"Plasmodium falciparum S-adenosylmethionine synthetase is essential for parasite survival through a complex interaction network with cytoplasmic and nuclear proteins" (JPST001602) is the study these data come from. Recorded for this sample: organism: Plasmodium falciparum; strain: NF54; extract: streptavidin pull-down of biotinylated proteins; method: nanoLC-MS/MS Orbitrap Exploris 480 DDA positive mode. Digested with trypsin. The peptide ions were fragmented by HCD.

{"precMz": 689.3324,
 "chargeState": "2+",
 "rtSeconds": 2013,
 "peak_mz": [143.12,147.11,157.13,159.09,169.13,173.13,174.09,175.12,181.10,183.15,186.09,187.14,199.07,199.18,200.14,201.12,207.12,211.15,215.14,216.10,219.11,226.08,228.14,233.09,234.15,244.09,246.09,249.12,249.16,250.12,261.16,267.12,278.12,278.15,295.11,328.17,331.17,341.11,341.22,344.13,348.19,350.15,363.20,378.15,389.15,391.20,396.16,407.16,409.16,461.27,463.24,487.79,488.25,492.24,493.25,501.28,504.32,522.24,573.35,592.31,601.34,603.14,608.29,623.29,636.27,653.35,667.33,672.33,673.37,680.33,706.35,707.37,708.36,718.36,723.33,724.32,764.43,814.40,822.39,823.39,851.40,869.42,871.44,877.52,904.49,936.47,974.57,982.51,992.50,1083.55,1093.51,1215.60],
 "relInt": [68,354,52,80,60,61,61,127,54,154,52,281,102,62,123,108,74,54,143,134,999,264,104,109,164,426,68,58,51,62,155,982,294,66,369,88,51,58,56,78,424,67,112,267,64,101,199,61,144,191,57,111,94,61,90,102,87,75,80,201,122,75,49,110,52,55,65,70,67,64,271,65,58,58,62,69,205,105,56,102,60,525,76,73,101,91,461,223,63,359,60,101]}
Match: YMTLYNMINSK [confident, 99%]
Elemental formula: C61H96N14O18S2 | Calculated mass: 1376.6468 Da | Precursor mass error: +2.5 ppm | Precursor neutral mass: 1376.650 Da
Ions assigned: y_1 (147.11), y_2 (234.15), a_2 (267.12), b_2 (295.11), y_3-NH3 (331.17), y_3 (348.19), b_3-H2O (378.15), LYN internal (391.20), b_3 (396.16), YNM internal (409.16), y_4 (461.27), LYNM internal (522.24), y_5 (592.31), p-H2O++ (680.33), y_6 (706.35), y_7-H2O (851.40), y_7 (869.42), y_8 (982.51), y_9 (1083.55)